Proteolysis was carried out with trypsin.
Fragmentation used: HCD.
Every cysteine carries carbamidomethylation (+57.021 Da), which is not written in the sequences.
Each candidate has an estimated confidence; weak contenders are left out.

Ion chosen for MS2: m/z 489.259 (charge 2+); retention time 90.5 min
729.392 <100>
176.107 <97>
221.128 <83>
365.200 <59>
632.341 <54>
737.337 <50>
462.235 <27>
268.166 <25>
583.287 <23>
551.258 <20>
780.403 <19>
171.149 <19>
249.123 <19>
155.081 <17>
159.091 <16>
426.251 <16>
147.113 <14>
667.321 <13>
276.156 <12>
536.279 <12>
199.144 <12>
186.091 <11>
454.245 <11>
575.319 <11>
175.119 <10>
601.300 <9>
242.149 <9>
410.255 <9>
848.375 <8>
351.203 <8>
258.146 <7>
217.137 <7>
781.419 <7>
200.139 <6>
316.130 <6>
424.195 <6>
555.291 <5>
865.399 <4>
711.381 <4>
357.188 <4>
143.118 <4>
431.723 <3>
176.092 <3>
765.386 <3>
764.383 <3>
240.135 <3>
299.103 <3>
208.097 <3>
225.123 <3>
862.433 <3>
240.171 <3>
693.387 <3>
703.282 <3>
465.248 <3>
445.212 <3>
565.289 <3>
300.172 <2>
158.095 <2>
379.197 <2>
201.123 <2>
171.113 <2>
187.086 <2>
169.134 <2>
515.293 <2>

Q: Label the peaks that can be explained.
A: 147.113 y1, 276.156 y2, 462.235 y3, 575.319 y4, 632.341 y5, 729.392 y6, 365.200 y6^2, 249.123 b2, 258.146 y2-18, 445.212 y3-17, 711.381 y6-18, 221.128 a2, 143.118 int GL-28, 155.081 int PG, 171.113 int GL, 268.166 int PGL, 300.172 int LW, 316.130 int WE, 454.245 int PGLW, 583.287 int PGLWE, 159.091 imm W

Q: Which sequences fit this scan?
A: FTPGLWEK
Match confidence: 0.99

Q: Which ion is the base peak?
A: You are looking at y6 at m/z 729.392, which corresponds to the last 6 residues (PGLWEK), charge 1+.

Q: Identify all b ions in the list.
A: b2.